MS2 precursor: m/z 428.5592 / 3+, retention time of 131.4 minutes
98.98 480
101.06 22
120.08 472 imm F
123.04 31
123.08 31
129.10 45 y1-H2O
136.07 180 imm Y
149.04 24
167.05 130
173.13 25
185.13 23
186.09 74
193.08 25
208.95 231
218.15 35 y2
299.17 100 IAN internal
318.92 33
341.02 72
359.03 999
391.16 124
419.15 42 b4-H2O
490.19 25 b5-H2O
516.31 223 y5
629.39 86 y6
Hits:
  ESGYAFIANLAK - fairly high
Modified residues: none
Matched intensity: 34%
Bonds covered: 3 of 11
Source protein: Importin subunit beta-4 (KAP123, P40069)
Protein positions: 592-603
Order not shown by the fragments: E1-F6, A8-L10, A11-K12

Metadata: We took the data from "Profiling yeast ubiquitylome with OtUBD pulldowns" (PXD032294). The sample originates from Saccharomyces cerevisiae. Recorded for this sample: material: whole cell lysate, affinity pulldown eluate; medium: YPD; time: mid-exponential phase. The peptides come from proteins digested with trypsin. Measured on Q Exactive.